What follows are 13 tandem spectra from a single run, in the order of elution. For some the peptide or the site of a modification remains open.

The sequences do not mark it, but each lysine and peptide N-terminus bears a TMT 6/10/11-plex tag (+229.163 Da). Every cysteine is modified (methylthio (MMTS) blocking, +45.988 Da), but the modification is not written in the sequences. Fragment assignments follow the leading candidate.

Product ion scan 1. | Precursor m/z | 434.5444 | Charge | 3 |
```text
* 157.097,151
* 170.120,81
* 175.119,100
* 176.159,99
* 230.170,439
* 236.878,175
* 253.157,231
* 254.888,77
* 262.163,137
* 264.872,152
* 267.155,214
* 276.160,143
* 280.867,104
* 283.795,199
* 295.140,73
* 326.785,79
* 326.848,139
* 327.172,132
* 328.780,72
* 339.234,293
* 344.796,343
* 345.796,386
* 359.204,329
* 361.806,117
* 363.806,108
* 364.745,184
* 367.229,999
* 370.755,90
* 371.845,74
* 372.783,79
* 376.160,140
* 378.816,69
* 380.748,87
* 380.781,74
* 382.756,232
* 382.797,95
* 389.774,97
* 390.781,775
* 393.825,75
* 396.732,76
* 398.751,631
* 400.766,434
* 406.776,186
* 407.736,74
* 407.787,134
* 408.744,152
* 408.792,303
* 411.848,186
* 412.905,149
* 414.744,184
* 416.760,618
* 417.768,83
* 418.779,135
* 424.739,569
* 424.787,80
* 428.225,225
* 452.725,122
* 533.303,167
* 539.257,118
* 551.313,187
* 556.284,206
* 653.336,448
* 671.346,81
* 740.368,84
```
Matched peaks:
y(1) 175.12
intact tag 230.17
b(3)-H2O^2 267.16
b(3)^2 276.16
y(6)-H3PO4^2 327.17
a(1) 339.23
y(3) 359.20
b(1) 367.23
y(6)^2 376.16
y(4)-H3PO4 428.23
b(3)-H2O 533.30
b(3) 551.31
y(5)-H3PO4 556.28
y(6)-H3PO4 653.34
y(7)-H3PO4 740.37
Top hit: HPSPQS[Phospho]PSR
Certainty: 0.95
Matched intensity: 31%
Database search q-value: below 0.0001
Observed mass: 1300.611 Da

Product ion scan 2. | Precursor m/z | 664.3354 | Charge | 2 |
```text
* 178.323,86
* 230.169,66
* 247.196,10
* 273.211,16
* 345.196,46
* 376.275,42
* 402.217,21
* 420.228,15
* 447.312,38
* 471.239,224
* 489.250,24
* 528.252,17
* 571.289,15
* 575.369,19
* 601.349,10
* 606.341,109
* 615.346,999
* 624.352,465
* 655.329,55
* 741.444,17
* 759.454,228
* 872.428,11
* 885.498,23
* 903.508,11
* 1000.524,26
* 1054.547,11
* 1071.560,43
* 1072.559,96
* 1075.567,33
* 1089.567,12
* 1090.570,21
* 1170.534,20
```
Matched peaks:
intact tag 230.17
b(1) 345.20
y(1) 376.28
b(2) 402.22
y(2) 447.31
b(3)-H3PO4 471.24
y(3) 575.37
p-H3PO4^2 615.35
p-H2O^2 655.33
y(5)-H2O 741.44
y(5) 759.45
y(7)-H3PO4 885.50
Top hit: DGS[Phospho]PSQAK
Certainty: 0.98
Matched intensity: 63%
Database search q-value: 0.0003
Observed mass: 1326.656 Da

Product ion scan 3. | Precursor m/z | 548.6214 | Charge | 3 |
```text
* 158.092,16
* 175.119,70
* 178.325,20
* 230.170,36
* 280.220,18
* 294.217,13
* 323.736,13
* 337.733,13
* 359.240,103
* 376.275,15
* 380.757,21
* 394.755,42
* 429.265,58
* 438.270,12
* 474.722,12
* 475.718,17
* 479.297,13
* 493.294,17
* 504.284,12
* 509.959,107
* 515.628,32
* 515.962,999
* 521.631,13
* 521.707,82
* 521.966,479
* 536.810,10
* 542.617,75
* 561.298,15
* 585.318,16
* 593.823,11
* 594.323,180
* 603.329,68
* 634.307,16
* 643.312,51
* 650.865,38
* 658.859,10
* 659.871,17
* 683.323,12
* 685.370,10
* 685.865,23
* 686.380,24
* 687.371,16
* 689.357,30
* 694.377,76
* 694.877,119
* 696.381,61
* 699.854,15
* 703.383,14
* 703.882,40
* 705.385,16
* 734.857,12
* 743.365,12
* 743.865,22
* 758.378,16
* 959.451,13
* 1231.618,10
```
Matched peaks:
y(1)-NH3 158.09
y(1) 175.12
intact tag 230.17
b(1)^2 294.22
b(2)^2 337.73
y(3) 359.24
b(3)^2 394.76
b(4)-H3PO4^2 429.27
b(5)-H3PO4^2 493.29
p-H3PO4^3 515.96
b(6)-H3PO4^2 536.81
p-H2O^3 542.62
y(5) 561.30
b(7)-H3PO4^2 594.32
b(7)-H2O^2 634.31
b(7)^2 643.31
b(8)-H3PO4^2 650.87
b(9)-H3PO4^2 686.38
y(6) 689.36
b(8)^2 699.85
y(7)-H3PO4 758.38
y(9)-H3PO4 959.45
Top hit: KSNS[Phospho]QSDLAR
Certainty: 0.99
Matched intensity: 56%
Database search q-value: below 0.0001
Observed mass: 1642.842 Da

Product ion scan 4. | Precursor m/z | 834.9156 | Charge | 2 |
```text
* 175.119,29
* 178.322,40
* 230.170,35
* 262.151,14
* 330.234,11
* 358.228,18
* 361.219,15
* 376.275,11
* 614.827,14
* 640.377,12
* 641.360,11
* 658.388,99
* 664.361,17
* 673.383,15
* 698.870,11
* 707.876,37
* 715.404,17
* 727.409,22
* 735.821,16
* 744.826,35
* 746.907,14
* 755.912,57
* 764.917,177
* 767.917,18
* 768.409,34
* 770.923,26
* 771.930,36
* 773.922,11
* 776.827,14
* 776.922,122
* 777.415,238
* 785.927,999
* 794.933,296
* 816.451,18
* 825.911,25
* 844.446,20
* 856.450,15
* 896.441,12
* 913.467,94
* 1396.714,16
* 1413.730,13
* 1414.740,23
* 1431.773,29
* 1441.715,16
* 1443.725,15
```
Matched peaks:
y(1) 175.12
intact tag 230.17
y(2) 262.15
a(1) 330.23
b(1) 358.23
y(3) 361.22
y(6)-H2O 640.38
y(6)-NH3 641.36
y(6) 658.39
b(12)-H3PO4^2 698.87
b(5) 715.40
y(7)-H3PO4 727.41
p-H3PO4^2 785.93
a(6) 816.45
p-H2O^2 825.91
b(6) 844.45
y(8)-H3PO4 856.45
b(7)-H3PO4 913.47
Top hit: QGSGRES[Phospho]PSLVSR
Certainty: 0.99
Matched intensity: 52%
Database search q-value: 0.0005
Observed mass: 1667.817 Da

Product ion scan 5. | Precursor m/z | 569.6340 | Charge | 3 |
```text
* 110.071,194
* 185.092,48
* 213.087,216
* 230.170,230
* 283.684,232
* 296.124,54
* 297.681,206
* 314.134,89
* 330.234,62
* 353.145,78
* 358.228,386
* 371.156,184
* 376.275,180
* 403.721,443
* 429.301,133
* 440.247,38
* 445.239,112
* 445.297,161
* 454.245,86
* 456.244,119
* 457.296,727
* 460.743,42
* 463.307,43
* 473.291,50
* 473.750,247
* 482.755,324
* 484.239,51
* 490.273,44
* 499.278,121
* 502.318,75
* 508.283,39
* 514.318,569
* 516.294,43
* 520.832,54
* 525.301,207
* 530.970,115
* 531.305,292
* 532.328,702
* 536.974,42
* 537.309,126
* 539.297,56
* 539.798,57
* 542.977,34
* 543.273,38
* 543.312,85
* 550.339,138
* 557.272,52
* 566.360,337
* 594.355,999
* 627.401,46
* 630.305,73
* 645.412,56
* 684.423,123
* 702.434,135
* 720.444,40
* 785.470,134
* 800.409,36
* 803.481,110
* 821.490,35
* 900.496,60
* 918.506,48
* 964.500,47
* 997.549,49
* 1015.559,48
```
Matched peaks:
imm H 110.07
int. PD-CO 185.09
int. PD 213.09
intact tag 230.17
int. PDT-H2O 296.12
b(3)^2 297.68
int. PDT 314.13
a(1) 330.23
b(1) 358.23
int. PDTG 371.16
y(1) 376.28
b(5)^2 403.72
a(2) 429.30
b(6)-H2O^2 445.24
y(2)-H3PO4 445.30
b(6)^2 454.25
b(2) 457.30
b(7)-H2O^2 473.75
b(7)^2 482.76
int. PDTGI 484.24
y(8)-H3PO4^2 508.28
y(3)-H3PO4 532.33
p-H3PO4^3 536.97
b(8)^2 539.30
b(8)^2+i 539.80
y(2) 543.27
y(8)^2 557.27
a(3) 566.36
b(3) 594.36
y(3) 630.31
y(4)-H3PO4 645.41
y(5)-H3PO4 702.43
y(5) 800.41
y(6)-H3PO4 803.48
y(7)-H3PO4 918.51
b(7) 964.50
y(8)-H3PO4 1015.56
Top hit: QVHPDTGISS[Phospho]K
Certainty: 0.80
Alternative assignments: QVHPDTGIS[Phospho]SK - 0.20
The fragments leave the site open.
Observed mass: 1705.880 Da

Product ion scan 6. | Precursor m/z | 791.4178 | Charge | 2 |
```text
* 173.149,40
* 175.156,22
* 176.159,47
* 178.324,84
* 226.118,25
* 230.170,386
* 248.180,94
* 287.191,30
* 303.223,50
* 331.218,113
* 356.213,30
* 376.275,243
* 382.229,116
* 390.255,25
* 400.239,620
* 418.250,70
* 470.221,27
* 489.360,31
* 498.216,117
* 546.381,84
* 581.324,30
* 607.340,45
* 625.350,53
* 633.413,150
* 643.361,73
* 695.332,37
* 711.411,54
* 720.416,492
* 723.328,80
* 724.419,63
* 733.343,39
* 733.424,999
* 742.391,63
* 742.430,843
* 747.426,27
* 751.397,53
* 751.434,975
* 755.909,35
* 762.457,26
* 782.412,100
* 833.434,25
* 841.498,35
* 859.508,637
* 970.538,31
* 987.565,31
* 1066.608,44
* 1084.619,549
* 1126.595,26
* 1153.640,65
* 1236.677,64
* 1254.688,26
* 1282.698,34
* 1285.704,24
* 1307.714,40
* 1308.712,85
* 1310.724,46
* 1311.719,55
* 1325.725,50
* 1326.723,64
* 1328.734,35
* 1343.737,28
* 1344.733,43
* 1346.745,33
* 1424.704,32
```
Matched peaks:
int. PQ 226.12
intact tag 230.17
a(1) 303.22
b(1) 331.22
y(1) 376.28
b(2)-H3PO4 400.24
a(2) 470.22
y(2) 489.36
b(2) 498.22
y(3) 546.38
b(4)-H3PO4 625.35
y(4) 633.41
a(4) 695.33
b(4) 723.33
p-H3PO4^2 742.43
y(5) 762.46
p-H2O^2 782.41
y(6)-H2O 841.50
y(6) 859.51
y(7)-NH3 970.54
y(7) 987.57
y(8)-H2O 1066.61
y(8) 1084.62
y(9)-H3PO4 1153.64
Top hit: TS[Phospho]PQPESGIK
Certainty: 0.99
Matched intensity: 51%
Observed mass: 1580.821 Da

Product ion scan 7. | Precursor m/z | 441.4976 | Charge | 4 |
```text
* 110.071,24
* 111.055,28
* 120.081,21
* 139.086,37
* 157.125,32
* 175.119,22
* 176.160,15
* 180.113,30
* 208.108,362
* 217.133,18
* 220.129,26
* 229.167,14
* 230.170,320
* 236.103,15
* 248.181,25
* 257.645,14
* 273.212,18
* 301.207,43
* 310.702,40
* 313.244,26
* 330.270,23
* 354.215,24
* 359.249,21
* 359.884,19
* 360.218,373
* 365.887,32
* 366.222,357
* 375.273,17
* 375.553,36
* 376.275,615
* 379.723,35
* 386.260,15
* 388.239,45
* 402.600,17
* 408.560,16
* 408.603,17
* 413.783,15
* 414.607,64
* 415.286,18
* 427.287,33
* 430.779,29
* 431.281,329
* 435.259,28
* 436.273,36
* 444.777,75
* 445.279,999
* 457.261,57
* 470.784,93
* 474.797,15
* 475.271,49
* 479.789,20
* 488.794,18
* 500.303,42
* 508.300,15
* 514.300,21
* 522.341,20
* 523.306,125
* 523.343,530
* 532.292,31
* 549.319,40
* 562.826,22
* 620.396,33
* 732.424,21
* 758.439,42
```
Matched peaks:
imm F 120.08
intact tag 230.17
a(1) 273.21
b(1) 301.21
y(3)^2 310.70
y(1)-NH3 359.25
y(1) 376.28
b(2) 388.24
int. GK 415.29
b(5)-H2O^2 436.27
b(5)^2 445.28
b(3)-H2O 457.26
b(3) 475.27
b(6)-H2O^2 479.79
b(6)^2 488.79
b(7)-H3PO4^2 523.31
y(2) 523.34
b(4) 532.29
y(3) 620.40
Top hit: ASSGKSS[Phospho]PFK
Certainty: 0.65
Alternative assignments: ASSGKS[Phospho]SPFK - 0.35
The fragments leave the site open.
Observed mass: 1761.961 Da

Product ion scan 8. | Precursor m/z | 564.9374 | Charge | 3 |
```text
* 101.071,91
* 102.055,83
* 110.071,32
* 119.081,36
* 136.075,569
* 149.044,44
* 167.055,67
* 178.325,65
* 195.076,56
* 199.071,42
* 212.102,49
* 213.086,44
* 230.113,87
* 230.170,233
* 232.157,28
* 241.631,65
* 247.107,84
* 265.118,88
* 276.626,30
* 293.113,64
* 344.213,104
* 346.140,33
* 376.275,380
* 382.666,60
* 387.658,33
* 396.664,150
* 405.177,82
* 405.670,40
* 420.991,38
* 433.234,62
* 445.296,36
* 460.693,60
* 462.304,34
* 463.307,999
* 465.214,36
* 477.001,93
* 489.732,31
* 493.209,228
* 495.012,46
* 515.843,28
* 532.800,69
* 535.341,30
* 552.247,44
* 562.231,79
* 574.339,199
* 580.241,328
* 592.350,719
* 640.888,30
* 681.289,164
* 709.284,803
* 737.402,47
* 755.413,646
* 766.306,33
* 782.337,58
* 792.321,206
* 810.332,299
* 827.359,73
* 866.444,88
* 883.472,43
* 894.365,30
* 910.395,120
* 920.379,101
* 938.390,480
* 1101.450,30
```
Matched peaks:
imm Q 101.07
imm E 102.06
imm Y 136.08
int. TQ-H2O 212.10
int. TQ 230.11
intact tag 230.17
y(2)^2 232.16
int. YE-CO 265.12
int. YE 293.11
b(1) 344.21
y(1) 376.28
y(5)-H2O^2 433.23
y(2)-H2O 445.30
y(2) 463.31
a(2) 465.21
b(2) 493.21
a(3) 552.25
b(3)-H2O 562.23
y(3)-H2O 574.34
b(3) 580.24
y(3) 592.35
a(4) 681.29
b(4) 709.28
y(4)-H2O 737.40
y(4) 755.41
a(5) 782.34
b(5)-H2O 792.32
b(5) 810.33
y(5)-NH3 866.44
y(5) 883.47
a(6) 910.40
b(6)-H2O 920.38
b(6) 938.39
b(7) 1101.45
Top hit: NCSETQYESK
Certainty: 0.99
Matched intensity: 83%
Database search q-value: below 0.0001
Observed mass: 1691.790 Da

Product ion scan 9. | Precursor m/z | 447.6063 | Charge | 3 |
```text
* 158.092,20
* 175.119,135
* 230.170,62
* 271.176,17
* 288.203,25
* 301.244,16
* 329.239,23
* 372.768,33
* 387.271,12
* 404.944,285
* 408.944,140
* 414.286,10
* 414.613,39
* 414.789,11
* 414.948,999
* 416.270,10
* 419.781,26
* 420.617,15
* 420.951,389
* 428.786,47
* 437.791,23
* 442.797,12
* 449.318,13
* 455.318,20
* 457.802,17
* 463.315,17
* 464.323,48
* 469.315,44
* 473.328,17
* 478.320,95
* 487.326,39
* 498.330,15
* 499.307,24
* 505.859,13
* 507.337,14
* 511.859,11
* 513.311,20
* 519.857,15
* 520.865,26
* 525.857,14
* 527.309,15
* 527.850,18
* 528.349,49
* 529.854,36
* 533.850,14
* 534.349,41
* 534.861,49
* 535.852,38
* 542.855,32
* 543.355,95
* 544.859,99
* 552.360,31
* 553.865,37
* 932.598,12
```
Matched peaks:
y(1)-NH3 158.09
y(1) 175.12
intact tag 230.17
y(2)-NH3 271.18
y(2) 288.20
a(1) 301.24
b(1) 329.24
y(4)^2 372.77
y(3) 387.27
y(5)-H3PO4^2 414.29
p-H3PO4^3 414.95
b(2) 416.27
b(4)-H3PO4^2 428.79
y(6)-H3PO4^2 457.80
b(5)-H3PO4^2 478.32
b(3)-H3PO4 499.31
b(5)^2 527.31
b(6)-H3PO4^2 534.86
Top hit: VST[Phospho]KVIR
Certainty: 0.98
Matched intensity: 48%
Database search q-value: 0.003
Observed mass: 1339.797 Da

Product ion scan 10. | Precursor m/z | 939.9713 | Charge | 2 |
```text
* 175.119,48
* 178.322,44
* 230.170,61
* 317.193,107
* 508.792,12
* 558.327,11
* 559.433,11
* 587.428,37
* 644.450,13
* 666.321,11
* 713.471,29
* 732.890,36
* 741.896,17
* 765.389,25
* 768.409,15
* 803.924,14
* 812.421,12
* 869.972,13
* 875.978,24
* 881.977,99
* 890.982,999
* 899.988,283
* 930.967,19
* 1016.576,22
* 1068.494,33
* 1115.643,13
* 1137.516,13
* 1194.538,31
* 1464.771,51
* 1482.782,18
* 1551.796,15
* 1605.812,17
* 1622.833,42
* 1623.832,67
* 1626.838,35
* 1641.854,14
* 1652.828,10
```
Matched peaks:
y(1) 175.12
intact tag 230.17
y(3) 317.19
b(6)-H3PO4^2 508.79
b(7)-H3PO4^2 558.33
a(1) 559.43
b(1) 587.43
b(2) 644.45
y(6) 666.32
b(3)-H3PO4 713.47
b(10)-H3PO4^2 732.89
y(7) 765.39
b(11)-H3PO4^2 768.41
b(12)-H3PO4^2 803.92
p-H3PO4^2 890.98
p-H2O^2 930.97
b(6)-H3PO4 1016.58
y(10) 1068.49
b(7)-H3PO4 1115.64
y(11)-H3PO4 1137.52
y(12)-H3PO4 1194.54
b(10)-H3PO4 1464.77
Top hit: KGS[Phospho]SSEVFSDAAR
Certainty: 0.95
Matched intensity: 69%
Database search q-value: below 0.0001
Observed mass: 1877.928 Da

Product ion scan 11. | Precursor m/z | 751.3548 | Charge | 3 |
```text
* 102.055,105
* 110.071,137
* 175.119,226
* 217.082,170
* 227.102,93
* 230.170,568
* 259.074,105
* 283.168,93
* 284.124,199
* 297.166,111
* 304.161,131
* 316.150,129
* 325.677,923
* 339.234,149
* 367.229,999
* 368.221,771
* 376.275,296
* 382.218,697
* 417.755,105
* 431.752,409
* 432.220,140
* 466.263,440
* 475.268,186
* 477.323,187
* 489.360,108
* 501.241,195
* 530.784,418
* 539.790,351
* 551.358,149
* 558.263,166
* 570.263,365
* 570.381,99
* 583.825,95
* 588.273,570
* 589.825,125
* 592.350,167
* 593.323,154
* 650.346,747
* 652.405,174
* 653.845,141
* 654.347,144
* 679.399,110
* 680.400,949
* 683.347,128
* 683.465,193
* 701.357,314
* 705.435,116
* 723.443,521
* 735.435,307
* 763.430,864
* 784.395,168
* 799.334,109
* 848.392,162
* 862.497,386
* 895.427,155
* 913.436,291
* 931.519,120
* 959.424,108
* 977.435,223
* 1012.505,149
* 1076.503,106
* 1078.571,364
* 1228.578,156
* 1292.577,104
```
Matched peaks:
imm E 102.06
imm H 110.07
y(1) 175.12
int. SE 217.08
int. PE 227.10
intact tag 230.17
int. PEG 284.12
b(3)^2 297.17
y(2) 304.16
int. VSE 316.15
b(4)^2 325.68
a(1) 339.23
b(1) 367.23
b(5)^2 382.22
b(6)^2 431.75
y(3) 432.22
b(7)-H2O^2 466.26
b(7)^2 475.27
y(4)-H3PO4 501.24
b(8)-H2O^2 530.78
b(8)^2 539.79
y(5)-H3PO4 588.27
b(3) 593.32
b(4) 650.35
b(10)^2 653.85
b(10)^2+i 654.35
y(6)-H3PO4 701.36
a(5) 735.44
b(5) 763.43
y(6) 799.33
y(7)-H3PO4 848.39
b(6) 862.50
b(7)-H2O 931.52
y(8)-H3PO4 977.44
y(9)-H3PO4 1076.50
b(8) 1078.57
y(11)-H3PO4 1292.58
Top hit: HPEGIVSEVEM[Oxidation]LSS[Phospho]QER
Certainty: 0.95
Matched intensity: 66%
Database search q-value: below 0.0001
Observed mass: 2251.043 Da

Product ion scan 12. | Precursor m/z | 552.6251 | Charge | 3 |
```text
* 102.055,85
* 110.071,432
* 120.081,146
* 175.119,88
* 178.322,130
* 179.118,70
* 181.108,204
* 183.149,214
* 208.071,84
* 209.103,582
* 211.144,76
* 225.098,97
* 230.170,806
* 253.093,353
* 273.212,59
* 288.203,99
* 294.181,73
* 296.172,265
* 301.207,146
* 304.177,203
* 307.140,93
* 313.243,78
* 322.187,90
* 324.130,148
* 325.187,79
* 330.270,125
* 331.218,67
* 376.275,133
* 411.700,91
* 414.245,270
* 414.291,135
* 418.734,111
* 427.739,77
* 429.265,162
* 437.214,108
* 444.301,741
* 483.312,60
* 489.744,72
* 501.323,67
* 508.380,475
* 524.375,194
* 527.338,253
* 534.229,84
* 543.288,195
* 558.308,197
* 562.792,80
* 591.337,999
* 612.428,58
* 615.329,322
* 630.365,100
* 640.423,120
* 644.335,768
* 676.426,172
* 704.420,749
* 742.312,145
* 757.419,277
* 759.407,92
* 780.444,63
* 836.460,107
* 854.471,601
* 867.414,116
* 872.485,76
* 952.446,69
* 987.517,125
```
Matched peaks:
imm E 102.06
y(1) 175.12
y(3)-H3PO4^2 179.12
intact tag 230.17
y(2) 288.20
b(1) 331.22
y(4)-H3PO4 414.25
y(8)-H3PO4^2 427.74
b(2) 444.30
b(3)-CH4SO 527.34
y(5)-H3PO4 543.29
b(3) 591.34
b(4)-CH4SO 640.42
y(6)-H3PO4 644.34
a(4) 676.43
b(4) 704.42
y(6) 742.31
y(7)-H3PO4 757.42
y(8)-H3PO4 854.47
y(8) 952.45
Top hit: TLM[Oxidation]LPLTEGS[Phospho]LR
Certainty: 0.98
Matched intensity: 50%
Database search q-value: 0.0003
Observed mass: 1654.853 Da

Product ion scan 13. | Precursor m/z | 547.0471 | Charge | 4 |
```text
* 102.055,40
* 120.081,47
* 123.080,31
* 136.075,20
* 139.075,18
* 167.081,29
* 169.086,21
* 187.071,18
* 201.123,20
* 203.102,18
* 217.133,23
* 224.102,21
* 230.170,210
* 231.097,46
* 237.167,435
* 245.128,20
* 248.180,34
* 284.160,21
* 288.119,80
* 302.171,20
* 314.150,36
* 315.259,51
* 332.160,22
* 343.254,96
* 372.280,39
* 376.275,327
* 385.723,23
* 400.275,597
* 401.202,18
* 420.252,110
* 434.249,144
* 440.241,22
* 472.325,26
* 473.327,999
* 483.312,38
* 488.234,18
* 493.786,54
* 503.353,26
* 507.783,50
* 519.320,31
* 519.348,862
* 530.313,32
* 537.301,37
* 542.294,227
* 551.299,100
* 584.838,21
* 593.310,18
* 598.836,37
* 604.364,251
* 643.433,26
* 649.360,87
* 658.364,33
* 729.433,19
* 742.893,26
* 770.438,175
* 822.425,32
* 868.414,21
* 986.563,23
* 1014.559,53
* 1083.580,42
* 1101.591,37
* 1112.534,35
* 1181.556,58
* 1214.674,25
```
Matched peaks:
imm E 102.06
imm F 120.08
int. EG 187.07
int. SL 201.12
int. TE-CO 203.10
int. PF-CO 217.13
intact tag 230.17
int. TE 231.10
y(2)^2 237.17
int. PF 245.13
int. SLT-H2O 284.16
int. TEG 288.12
int. SLT 302.17
int. PFS-H2O 314.15
a(1) 315.26
int. PFS 332.16
b(1) 343.25
a(2) 372.28
y(1) 376.28
b(2) 400.28
int. LTEG 401.20
y(2) 473.33
a(3) 519.35
b(4) 604.36
y(4) 643.43
b(6)-H3PO4 770.44
b(6) 868.41
b(8)-H3PO4 1014.56
b(9)-H3PO4 1101.59
b(8) 1112.53
b(9)-H2O 1181.56
b(10)-H3PO4 1214.67
Top hit: IGFGPS[Phospho]PFSLTEGLPK
Certainty: 0.99
Matched intensity: 77%
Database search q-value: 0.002
Observed mass: 2184.159 Da

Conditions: In terms of species, the sample is from Mus musculus. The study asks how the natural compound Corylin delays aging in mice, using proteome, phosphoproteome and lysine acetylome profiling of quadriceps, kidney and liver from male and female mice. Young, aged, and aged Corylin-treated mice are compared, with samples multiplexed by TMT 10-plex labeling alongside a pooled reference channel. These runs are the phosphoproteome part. Sample details: strain: C57BL/6J; material: quadriceps muscle; extract: TiO2 phosphopeptide enrichment (acetyl-lysine flow-through); sex: female; mixed groups: young, aged, aged + Corylin, pooled reference. The protease here was trypsin. Instrument | Orbitrap Fusion Lumos.